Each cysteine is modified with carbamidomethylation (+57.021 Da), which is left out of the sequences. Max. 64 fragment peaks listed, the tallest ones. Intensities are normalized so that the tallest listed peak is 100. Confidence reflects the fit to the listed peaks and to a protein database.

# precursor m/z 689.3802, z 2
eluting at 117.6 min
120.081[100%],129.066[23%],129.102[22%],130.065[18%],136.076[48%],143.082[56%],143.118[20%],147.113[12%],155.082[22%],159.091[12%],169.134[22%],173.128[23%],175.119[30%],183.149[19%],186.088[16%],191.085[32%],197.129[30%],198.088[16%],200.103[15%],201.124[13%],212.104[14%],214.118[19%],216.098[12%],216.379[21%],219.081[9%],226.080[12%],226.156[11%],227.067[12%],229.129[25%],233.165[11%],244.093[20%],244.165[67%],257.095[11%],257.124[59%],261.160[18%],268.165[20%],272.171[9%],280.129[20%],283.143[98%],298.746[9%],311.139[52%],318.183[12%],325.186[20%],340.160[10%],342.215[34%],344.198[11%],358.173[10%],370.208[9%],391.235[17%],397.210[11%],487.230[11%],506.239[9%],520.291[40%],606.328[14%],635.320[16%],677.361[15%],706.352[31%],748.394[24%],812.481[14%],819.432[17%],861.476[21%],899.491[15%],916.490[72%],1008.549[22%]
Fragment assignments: 147.113 (y1 +K); 244.165 (y2 +P); 391.235 (y3 +F); 606.328 (y5 +NT); 677.361 (y6 +A); 748.394 (y7 +A); 861.476 (y8 +L); 1008.549 (y9 +F); 129.066 (b2 +GA); 200.103 (b3 +A); 257.124 (b4 +G); 370.208 (b5 +I); 129.102 (y1-H2O); 226.156 (y2-H2O); 229.129 (a4); 342.215 (a5); 318.183 (int GIF); 358.173 (int AANT); 120.081 (Imm-F)
Best hit: GAAGIFLAANTFPK, 0.99
Modified residues: none | Matched intensity: 33% | Observed mass: 1376.746 Da | Specificity: one end was not made by the enzyme | Order not fixed by the main ion series: G1-A2, N10-T11

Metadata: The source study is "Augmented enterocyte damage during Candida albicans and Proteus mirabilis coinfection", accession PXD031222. The study's record names Candida albicans and Proteus mirabilis HI4320. Recorded for this sample: strain: HI4320; medium: KBM cell culture medium; treatment: none (unconditioned medium); time: 5 h. Cleavage enzyme: trypsin. Instrument used: Q Exactive HF.